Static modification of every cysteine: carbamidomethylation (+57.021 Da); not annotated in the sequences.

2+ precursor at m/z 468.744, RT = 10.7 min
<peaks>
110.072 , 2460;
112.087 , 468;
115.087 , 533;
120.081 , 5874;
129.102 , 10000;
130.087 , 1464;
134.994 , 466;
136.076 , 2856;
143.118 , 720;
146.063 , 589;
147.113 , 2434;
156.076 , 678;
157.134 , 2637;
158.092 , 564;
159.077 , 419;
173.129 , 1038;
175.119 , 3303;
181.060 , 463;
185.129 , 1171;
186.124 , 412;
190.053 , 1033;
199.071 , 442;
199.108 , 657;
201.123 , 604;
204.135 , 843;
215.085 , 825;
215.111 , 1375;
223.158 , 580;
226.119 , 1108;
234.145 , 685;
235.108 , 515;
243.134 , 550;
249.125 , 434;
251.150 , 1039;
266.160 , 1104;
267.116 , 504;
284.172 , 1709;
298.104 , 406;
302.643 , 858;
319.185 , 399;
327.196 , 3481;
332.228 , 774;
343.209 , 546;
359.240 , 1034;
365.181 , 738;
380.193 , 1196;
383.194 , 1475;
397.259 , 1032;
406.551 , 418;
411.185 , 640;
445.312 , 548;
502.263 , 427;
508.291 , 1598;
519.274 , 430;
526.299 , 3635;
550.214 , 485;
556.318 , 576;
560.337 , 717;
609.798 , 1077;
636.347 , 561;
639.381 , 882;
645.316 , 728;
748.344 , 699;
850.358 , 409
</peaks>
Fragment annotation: {"imm. H": 110.072, "y1-H2O": 129.102, "y1-NH3": 130.087, "y1": 147.113, "a2": 199.071, "y2-H2O": 266.160, "y2": 284.172, "b3": 298.104, "internal ELH": 380.193, "a4": 383.194, "y3": 397.259, "b4": 411.185, "y4-H2O": 508.291, "y4": 526.299, "y5": 639.381}
Top hit: (pyro)-QDAIELHK
Conf.: 99%
Alternatives: none
Calculated mass: 935.4712 Da
Matched intensity: 39%
Backbone bonds with an ion: 5 of 7
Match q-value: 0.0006
Protein: Annexin (LOC100825553, I1IPX7)
Location: 15-22
Species: Brachypodium distachyon
Precursor neutral mass: 935.473 Da
Residues whose order the peaks leave open: Q1-A3

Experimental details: This sample is of Brachypodium distachyon origin. The protein sample was treated with trypsin for digestion. Spectra were recorded on Q Exactive HF using HCD fragmentation.